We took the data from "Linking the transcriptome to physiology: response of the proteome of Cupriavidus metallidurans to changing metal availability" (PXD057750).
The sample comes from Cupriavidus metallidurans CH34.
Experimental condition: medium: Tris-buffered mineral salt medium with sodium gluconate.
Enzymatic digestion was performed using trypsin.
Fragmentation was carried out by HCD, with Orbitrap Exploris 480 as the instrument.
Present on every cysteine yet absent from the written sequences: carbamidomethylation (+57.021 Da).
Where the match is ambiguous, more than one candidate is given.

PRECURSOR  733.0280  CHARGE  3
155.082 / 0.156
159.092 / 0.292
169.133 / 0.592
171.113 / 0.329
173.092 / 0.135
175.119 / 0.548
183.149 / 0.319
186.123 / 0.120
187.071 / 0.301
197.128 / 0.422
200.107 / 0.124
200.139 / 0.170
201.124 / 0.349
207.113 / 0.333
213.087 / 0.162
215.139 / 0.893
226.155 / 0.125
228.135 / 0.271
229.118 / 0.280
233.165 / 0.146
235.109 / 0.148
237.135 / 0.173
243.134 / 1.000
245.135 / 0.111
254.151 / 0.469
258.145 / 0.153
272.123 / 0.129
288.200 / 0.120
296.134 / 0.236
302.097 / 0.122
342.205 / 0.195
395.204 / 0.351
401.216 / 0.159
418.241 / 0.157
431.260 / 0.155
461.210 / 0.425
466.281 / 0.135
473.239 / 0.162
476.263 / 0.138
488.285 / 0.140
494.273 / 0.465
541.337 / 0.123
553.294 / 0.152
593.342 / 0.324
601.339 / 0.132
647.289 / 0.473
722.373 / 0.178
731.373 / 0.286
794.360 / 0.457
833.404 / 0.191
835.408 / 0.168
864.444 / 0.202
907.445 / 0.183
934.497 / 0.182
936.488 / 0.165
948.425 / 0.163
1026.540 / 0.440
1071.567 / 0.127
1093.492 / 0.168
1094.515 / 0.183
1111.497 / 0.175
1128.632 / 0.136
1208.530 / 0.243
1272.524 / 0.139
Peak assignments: 175.12 y1 | 461.21 y4 | 647.29 y5 | 794.36 y6 | 907.45 y7 | 1208.53 y10 | 171.11 b2 | 159.09 immonium W
Peptide call: GIFGAPSFIVDGELFWGNDR (very likely, 90%)
Elemental formula: C103H145N25O29 | Calculated monoisotopic mass: 2196.0640 Da | Precursor mass error: -0.8 ppm | Explained intensity: 18% | Cleavages seen: 7 of 19 | Protein match: 2-hydroxychromene-2-carboxylate isomerase (Rmet_4196, Q1LFL3) | Order not fixed by the main ion series: G1-I2, F3-V10, D11-E13, G17-D19